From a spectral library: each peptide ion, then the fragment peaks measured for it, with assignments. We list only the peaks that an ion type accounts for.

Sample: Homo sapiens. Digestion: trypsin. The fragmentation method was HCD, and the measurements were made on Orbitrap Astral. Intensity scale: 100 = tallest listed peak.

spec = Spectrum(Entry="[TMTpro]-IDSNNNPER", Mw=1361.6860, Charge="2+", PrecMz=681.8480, mz_array=np.array([158.09, 175.12, 199.11, 227.10, 305.21, 384.19, 390.30, 401.21, 418.30, 498.23, 515.26, 533.33, 612.27, 620.35, 673.34, 734.40, 830.37, 848.44, 945.40, 962.49]), intensity_array=np.array([8, 52, 6, 5, 13, 32, 10, 22, 13, 17, 12, 30, 6, 6, 5, 7, 100, 10, 27, 8]), ann=["y1-NH3", "y1", "int(PE-CO)", "int(PE)", "whole tag", "y3-NH3", "a1", "y3", "b1", "y4-NH3", "y4", "b2", "y5-NH3", "b3", "p-NH3^2", "b4", "y7", "b5", "y8", "b6"])
Estimated confidence: 99%

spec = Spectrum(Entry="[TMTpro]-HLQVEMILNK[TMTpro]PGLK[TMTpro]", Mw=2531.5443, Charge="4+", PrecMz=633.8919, mz_array=np.array([155.08, 221.64, 229.12, 278.18, 305.21, 342.21, 391.74, 414.28, 442.27, 447.76, 451.32, 456.26, 513.27, 521.79, 547.35, 555.36, 564.41, 575.89, 578.33, 621.42, 660.43, 683.41, 689.46, 718.48, 782.48, 911.52]), intensity_array=np.array([4, 13, 4, 5, 16, 63, 18, 7, 37, 9, 19, 100, 7, 17, 10, 18, 7, 8, 5, 8, 4, 9, 15, 45, 10, 8]), ann=["int(PG)", "b1^2", "int(VE)", "b2^2", "whole tag", "b3^2", "b4^2", "a1", "b1", "b5-NH3^2", "y1", "b5^2", "b6-NH3^2", "b6^2", "int(NK[TMTpro])", "b2", "y2", "y5^2", "b7^2", "y3", "int(LNK[TMTpro])", "b3", "y7^2", "y4", "b4", "b5"])
Estimated confidence: 99%

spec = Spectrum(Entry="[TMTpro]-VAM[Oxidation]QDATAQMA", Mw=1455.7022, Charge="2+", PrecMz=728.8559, mz_array=np.array([221.10, 331.14, 376.29, 404.28, 475.32, 558.36, 622.36, 865.43, 872.48, 936.48]), intensity_array=np.array([18, 21, 11, 33, 82, 22, 100, 21, 15, 13]), ann=["y2", "y3-H2O", "a1", "b1", "b2", "b3-CH4SO", "b3", "b5", "b6-CH4SO", "b6"])
Estimated confidence: 99%

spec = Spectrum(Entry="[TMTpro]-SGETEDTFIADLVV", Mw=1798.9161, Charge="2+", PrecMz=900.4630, mz_array=np.array([120.08, 300.15, 305.21, 346.12, 392.24, 679.35, 808.39, 923.42, 1006.47, 1024.48, 1153.53, 1171.54]), intensity_array=np.array([100, 19, 9, 12, 14, 9, 11, 47, 36, 47, 9, 41]), ann=["Imm-F", "int(IAD)", "whole tag", "int(TED)", "b1", "b4", "b5", "b6", "b7-H2O", "b7", "b8-H2O", "b8"])
Estimated confidence: 99%